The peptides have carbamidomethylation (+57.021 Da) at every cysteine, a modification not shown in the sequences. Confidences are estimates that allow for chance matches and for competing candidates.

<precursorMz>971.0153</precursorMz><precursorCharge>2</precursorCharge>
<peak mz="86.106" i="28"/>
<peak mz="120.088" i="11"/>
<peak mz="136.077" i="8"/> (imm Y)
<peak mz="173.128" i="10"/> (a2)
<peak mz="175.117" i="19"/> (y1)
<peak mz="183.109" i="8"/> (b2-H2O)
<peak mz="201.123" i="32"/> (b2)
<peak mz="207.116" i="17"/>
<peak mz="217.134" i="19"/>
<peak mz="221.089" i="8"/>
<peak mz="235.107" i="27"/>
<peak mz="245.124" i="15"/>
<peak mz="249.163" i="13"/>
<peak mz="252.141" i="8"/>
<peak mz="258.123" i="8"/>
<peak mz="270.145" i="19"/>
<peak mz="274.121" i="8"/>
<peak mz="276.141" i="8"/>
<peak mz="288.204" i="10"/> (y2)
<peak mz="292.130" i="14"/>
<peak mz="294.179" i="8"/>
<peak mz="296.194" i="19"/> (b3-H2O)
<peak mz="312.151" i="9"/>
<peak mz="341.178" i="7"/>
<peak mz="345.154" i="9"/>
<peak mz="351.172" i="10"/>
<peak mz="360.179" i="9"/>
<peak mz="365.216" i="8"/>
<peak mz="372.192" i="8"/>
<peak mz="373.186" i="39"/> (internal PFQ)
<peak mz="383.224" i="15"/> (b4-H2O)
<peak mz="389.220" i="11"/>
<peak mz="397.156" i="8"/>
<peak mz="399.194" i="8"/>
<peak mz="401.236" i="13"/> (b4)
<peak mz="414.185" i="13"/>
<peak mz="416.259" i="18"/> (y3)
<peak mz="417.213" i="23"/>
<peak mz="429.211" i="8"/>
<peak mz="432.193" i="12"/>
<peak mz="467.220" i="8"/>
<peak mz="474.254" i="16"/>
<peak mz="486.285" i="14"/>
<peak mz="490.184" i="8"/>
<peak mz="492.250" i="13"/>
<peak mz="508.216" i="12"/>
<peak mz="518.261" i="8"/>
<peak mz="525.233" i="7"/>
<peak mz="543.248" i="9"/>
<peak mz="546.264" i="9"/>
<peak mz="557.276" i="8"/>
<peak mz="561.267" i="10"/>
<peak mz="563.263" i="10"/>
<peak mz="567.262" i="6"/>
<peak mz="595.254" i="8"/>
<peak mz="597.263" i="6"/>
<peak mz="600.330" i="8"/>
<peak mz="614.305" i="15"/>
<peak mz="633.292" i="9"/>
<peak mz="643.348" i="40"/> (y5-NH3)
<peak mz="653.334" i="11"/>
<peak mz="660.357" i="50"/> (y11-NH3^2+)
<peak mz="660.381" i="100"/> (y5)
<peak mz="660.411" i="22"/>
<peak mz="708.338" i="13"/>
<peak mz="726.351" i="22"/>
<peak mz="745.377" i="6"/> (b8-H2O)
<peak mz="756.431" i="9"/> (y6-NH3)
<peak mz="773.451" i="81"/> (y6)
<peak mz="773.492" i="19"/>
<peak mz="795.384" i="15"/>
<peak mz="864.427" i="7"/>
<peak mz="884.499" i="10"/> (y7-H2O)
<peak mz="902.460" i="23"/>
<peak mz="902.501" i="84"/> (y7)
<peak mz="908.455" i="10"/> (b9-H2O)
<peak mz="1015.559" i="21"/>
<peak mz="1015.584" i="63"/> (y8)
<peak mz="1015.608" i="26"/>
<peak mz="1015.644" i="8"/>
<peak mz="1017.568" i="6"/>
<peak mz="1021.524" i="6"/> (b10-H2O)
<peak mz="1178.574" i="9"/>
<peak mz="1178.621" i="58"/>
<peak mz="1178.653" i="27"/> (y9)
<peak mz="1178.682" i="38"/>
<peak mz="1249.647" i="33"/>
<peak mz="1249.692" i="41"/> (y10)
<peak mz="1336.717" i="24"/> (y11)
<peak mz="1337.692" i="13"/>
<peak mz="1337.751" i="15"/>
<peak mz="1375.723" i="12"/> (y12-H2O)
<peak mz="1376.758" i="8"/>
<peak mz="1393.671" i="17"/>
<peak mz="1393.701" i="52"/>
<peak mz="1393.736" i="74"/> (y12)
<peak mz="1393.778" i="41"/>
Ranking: {"LSLSFGSAYIELPFQIR": 0.99}
Formula: C92H141N21O25
Calculated monoisotopic mass: 1940.0407 Da
Error: -12.7 ppm
Cleavages seen: 13 of 16
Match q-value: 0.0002
Protein match: Cytochrome C biogenesis protein (AA973_04775, A0A1A9HAY8)
Species: Helicobacter pylori
Neutral mass: 1940.016 Da

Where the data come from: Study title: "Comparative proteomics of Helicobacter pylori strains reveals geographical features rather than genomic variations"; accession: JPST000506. The sample: organism: Helicobacter pylori. Peptides were generated by digestion with trypsin.